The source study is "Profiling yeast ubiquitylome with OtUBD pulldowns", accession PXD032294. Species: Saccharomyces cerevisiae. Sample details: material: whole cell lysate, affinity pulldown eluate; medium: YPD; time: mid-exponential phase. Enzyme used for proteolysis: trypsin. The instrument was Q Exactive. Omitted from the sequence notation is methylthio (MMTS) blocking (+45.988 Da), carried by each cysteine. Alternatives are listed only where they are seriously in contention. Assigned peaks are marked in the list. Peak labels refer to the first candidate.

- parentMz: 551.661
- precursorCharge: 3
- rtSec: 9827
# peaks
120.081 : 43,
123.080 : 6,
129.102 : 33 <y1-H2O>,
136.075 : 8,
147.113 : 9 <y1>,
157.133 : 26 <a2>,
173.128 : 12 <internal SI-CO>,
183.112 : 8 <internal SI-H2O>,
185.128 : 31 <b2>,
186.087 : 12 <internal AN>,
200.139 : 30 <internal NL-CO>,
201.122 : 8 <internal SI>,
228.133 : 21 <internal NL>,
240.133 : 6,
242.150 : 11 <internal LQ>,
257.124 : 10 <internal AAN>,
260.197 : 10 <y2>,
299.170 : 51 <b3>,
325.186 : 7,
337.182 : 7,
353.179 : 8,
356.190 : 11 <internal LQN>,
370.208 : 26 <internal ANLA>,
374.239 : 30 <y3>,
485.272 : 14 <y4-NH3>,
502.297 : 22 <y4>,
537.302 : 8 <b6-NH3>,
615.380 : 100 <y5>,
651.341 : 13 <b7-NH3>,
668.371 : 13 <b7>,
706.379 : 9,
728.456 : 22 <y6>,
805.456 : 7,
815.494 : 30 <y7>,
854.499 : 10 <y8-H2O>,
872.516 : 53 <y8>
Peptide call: IANLAANLGSILQNLK
P(correct): 0.99
Runners-up: none close
Matched intensity: 86%
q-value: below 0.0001
From protein: Putative alanyl-tRNA editing protein alaX (YNL040W, P53960)
Residues: 405-420